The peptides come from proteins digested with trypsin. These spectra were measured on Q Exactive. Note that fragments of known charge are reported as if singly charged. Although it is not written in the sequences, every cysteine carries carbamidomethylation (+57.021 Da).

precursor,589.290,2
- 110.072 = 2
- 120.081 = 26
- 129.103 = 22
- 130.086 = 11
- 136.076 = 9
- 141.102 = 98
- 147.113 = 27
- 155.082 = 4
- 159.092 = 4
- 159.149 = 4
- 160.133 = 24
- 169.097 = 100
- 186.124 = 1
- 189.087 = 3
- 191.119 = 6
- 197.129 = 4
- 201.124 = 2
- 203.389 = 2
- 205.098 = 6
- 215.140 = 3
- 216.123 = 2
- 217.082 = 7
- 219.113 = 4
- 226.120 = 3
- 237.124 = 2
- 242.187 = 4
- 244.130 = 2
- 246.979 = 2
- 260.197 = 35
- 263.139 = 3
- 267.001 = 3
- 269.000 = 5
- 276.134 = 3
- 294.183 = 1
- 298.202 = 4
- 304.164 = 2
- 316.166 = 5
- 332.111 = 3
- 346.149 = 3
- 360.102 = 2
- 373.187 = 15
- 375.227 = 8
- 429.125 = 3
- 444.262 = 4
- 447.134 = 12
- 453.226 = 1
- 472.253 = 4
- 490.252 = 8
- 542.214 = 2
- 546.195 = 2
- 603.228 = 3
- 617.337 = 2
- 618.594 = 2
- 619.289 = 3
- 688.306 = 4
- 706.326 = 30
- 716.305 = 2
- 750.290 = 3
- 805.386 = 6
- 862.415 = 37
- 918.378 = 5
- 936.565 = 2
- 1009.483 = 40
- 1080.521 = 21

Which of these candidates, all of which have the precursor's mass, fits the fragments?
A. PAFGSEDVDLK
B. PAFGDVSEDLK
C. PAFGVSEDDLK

Result: C, PAFGVSEDDLK.

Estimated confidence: secure
Fragment ions:
- 120.08: imm F
- 129.10: y1-H2O+
- 130.09: y1-NH3+
- 141.10: a2+
- 147.11: y1+
- 169.10: b2+
- 189.09: internal-SE-CO
- 191.12: internal-AF-CO
- 205.10: internal-FG
- 217.08: internal-SE
- 219.11: internal-AF
- 226.12: internal-GVS-H2O
- 242.19: y2-H2O+
- 244.13: internal-GVS
- 260.20: y2+
- 276.13: internal-AFG
- 304.16: internal-FGV
- 316.17: b3+
- 332.11: internal-SED
- 360.10: internal-EDD
- 373.19: b4+
- 375.23: y3+
- 444.26: a5+
- 447.13: internal-SEDD
- 472.25: b5+
- 490.25: y4+
- 619.29: y5+
- 706.33: y6+
- 805.39: y7+
- 862.42: y8+
- 918.38: b9+
- 1009.48: y9+
- 1080.52: y10+